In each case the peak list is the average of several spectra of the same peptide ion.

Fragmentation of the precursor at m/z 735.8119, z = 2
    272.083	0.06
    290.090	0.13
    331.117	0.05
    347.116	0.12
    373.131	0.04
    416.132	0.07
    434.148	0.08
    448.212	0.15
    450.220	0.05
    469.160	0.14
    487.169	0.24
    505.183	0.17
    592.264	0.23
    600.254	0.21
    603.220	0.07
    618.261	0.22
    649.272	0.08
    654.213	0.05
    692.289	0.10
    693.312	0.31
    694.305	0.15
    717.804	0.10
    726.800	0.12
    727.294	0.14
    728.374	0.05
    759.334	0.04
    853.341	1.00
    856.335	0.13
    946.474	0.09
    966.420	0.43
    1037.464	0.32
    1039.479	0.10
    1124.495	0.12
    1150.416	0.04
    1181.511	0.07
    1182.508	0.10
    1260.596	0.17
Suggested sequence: SSDGSALC[+57.0215]TGSWDK
Confidence: confident
Modifications: carbamidomethylation on C8
Theoretical neutral mass: 1469.6093 Da
Matched intensity: 80%
Bonds covered: 9 of 13
Source protein: Guanine nucleotide-binding protein subunit beta (GB1, P49178)
Fragment annotation: y3 at 448.21, y5 at 592.26, y6 at 693.31, y7 at 853.34, y8 at 966.42, y9 at 1037.46, y10 at 1124.50, y11 at 1181.51, y13²⁺ at 692.29, b3 at 290.09, b4 at 347.12, b5 at 434.15, b6 at 505.18, b7 at 618.26, b3-H2O at 272.08, b5-H2O at 416.13, b6-H2O at 487.17, b7-H2O at 600.25, precursor-H2O²⁺ at 726.80, precursor-NH3²⁺ at 727.29, DGSA internal at 331.12, y6 13C at 694.31, y11 13C at 1182.51

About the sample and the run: Sample: Zea mays. Which fragmentation method? CID.